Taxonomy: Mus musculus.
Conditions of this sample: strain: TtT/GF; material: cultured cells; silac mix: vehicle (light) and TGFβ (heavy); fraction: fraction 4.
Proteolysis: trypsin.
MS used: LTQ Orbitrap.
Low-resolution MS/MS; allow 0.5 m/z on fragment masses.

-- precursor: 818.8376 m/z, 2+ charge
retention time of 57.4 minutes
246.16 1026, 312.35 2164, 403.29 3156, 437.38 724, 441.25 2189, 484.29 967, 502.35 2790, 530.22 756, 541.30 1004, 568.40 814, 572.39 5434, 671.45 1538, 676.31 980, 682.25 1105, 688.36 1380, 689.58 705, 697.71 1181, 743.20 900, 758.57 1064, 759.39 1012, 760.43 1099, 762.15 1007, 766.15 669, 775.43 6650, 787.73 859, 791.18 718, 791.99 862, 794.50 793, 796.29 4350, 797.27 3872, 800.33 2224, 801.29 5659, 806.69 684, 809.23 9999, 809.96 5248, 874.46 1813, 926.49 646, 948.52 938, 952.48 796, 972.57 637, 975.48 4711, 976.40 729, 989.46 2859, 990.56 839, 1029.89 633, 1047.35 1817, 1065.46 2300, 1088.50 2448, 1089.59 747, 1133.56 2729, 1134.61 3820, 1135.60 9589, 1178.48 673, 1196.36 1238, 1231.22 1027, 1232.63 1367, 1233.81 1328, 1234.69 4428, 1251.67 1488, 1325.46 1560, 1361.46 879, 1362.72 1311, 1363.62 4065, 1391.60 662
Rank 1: C(+57.02)IEVC(+57.02)C(+57.02)GSVMEMR(+6.02)
Posterior probability: 99%
Other possibilities: none
Modifications: carbamidomethylation on C1, carbamidomethylation on C5, carbamidomethylation on C6 and a heavy SILAC label on R13
Chemical formula: C56[13C]6H107N19O22S5
Mass error: -2.2 ppm
Share of listed intensity explained: 41%
Bonds covered: 9 of 12
Source protein: Sodium/potassium-transporting ATPase subunit alpha-1 (Atp1a1, Q8VDN2)
Neutral mass: 1635.661 Da
Peak assignments: 312.35 is y2+, 441.25 is y3+, 572.39 is y4+, 671.45 is y5+, 758.57 is y6+, 975.48 is y8+, 1135.60 is y9+, 568.40 is y9++, 1234.69 is y10+, 1363.62 is y11+, 403.29 is b3+, 502.35 is b4+, 1065.46 is b9+, 484.29 is b4-H2O+, 948.52 is b8-H2O+, 1178.48 is b10-H2O+, 246.16 is a2+, 794.50 is a6+, 809.96 is p-H2O++, 976.40 is y8+ 13C